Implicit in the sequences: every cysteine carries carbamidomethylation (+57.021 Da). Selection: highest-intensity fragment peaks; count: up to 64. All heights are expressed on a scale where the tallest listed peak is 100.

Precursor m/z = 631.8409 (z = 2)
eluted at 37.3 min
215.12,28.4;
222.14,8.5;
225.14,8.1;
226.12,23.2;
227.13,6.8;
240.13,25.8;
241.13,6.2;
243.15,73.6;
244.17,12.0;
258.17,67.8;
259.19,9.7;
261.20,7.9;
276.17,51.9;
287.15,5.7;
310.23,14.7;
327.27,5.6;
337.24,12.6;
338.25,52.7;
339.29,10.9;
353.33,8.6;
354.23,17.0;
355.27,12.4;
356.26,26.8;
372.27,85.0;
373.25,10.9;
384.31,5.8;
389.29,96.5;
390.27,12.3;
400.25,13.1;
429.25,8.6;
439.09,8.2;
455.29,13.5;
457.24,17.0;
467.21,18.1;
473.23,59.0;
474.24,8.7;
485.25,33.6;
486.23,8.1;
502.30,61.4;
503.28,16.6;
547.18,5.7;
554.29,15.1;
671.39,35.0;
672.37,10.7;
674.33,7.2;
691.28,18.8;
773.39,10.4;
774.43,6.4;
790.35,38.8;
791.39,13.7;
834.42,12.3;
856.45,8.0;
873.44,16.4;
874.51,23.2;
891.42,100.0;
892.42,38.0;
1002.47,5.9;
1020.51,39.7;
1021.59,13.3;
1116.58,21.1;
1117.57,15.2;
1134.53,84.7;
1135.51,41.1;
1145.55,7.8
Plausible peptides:
1. KNEGYVVTPQK - 99%
Elemental formula: C56H91N15O18
Calculated monoisotopic mass: 1261.6667 Da
Precursor mass error: +0.5 ppm
Matched intensity: 56%
Backbone bonds with an ion: 9 of 10
Protein match: Lon protease (lon, Q6MH16)
Residues: 593-603
Organism: Bdellovibrio bacteriovorus
Residues whose order the peaks leave open: P9-Q10
Ions assigned: 215.12 a2, 225.14 b2-H2O, 226.12 b2-NH3, 243.15 b2, 287.15 y5^2+, 327.27 y6-H2O^2+, 354.23 y3-H2O or b3-H2O, 372.27 y3, 373.25 y3 iso1, 429.25 b4, 455.29 y4-H2O, 473.23 y4, 474.24 y4 iso1, 554.29 y5-H2O, 671.39 y6, 672.37 y6 iso1, 674.33 b6-NH3, 691.28 b6, 773.39 b7-NH3, 774.43 b7-NH3 iso1, 790.35 b7, 791.39 b7 iso1, 834.42 y7, 873.44 b8-H2O or y8-H2O, 891.42 y8, 892.42 y8 iso1, 1002.47 y9-H2O, 1020.51 y9, 1021.59 y9 iso1, 1116.58 b10, 1134.53 y10, 1135.51 y10 iso1

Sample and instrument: Sample details: organism: Bdellovibrio bacteriovorus; material: cells; extract: sucrose gradient top fraction (soluble cytosolic proteins); method: LTQ Orbitrap Velos, CID, 120 min stepped gradient. Protease used: trypsin. Method used for fragmentation: CID. The fragment scans are low resolution (about ±0.5 m/z).